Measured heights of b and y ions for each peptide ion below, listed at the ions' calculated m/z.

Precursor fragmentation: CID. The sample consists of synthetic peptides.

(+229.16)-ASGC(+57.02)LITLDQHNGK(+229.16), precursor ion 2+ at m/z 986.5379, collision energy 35
301.207:4 [b1]
376.276:13 [y1]
388.239:5 [b2]
433.297:13 [y2]
445.261:5 [b3]
547.340:23 [y3]
571.312:1 [y8(2+)]
605.291:18 [b4]
684.399:21 [y4]
718.376:36 [b5]
770.393:5 [b12(2+)]
792.922:3 [y12(2+)]
812.458:61 [y5]
831.460:55 [b6]
836.438:5 [y13(2+)]
927.485:34 [y6]
932.507:26 [b7]
1040.569:19 [y7]
1045.591:12 [b8]
1141.616:54 [y8]
1160.618:100 [b9]
1254.700:16 [y9]
1288.677:11 [b10]
1367.784:6 [y10]
1425.736:8 [b11]
1527.815:3 [y11]
1539.779:5 [b12]
1584.837:4 [y12]
1596.800:3 [b13]
1671.869:5 [y13]

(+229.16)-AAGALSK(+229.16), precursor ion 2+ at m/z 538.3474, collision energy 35
301.207:69 [b1]
372.244:58 [b2]
376.276:63 [y1]
388.247:1 [y6(2+)]
429.266:40 [b3]
463.308:66 [y2]
500.303:63 [b4]
576.392:63 [y3]
613.387:46 [b5]
647.429:31 [y4]
700.419:28 [b6]
704.450:89 [y5]
775.488:100 [y6]

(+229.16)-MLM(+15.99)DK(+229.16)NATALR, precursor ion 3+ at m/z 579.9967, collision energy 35
501.816:3 [y7(2+)]
559.330:100 [y8(2+)]
725.894:1 [b9(2+)]
782.436:2 [b10(2+)]

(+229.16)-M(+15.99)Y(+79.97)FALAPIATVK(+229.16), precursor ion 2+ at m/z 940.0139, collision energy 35
376.276:18 [y1]
377.206:2 [b1]
475.344:9 [y2]
576.392:12 [y3]
620.235:2 [b2]
647.429:16 [y4]
760.513:2 [y5]
767.304:5 [b3]
838.341:12 [b4]
857.566:100 [y6]
928.603:22 [y7]
951.425:20 [b5]
1022.462:64 [b6]
1041.687:14 [y8]
1112.724:10 [y9]
1232.599:9 [b8]
1259.792:5 [y10]
1303.636:7 [b9]
1404.684:2 [b10]
1502.822:5 [y11]
1503.752:2 [b11]

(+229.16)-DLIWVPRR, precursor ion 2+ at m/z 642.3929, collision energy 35
345.197:56 [b1]
357.214:2 [y5(2+)]
413.756:2 [y6(2+)]
428.273:17 [y3]
458.281:15 [b2]
470.298:75 [y7(2+)]
527.341:12 [y4]
555.337:38 [b7(2+)]
571.365:29 [b3]
713.421:18 [y5]
757.445:20 [b4]
826.505:7 [y6]
856.513:46 [b5]
939.589:41 [y7]
1109.667:100 [b7]

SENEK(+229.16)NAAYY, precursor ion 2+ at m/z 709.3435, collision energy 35
345.145:24 [y2]
416.182:3 [y3]
466.238:1 [b6(2+)]
487.219:1 [y4]
501.756:5 [b7(2+)]
537.275:13 [b8(2+)]
544.285:2 [y7(2+)]
601.262:39 [y5]
618.807:100 [b9(2+)]
665.827:3 [y9(2+)]
817.425:5 [b5]
931.468:5 [b6]
958.520:2 [y6]
1002.505:12 [b7]
1073.542:45 [b8]

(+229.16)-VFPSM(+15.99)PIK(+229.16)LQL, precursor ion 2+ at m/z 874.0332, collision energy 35
329.239:50 [b1]
476.307:100 [b2]
687.915:25 [b8(2+)]
709.918:50 [y10(2+)]
730.502:25 [y4]
744.457:50 [b9(2+)]
807.427:25 [b5]
808.486:75 [b10(2+)]
940.639:50 [y6]
1271.760:75 [y9]
1418.828:50 [y10]

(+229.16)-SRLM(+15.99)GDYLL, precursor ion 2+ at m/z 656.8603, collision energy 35
453.239:100 [b6(2+)]
534.771:24 [b7(2+)]
591.313:67 [b8(2+)]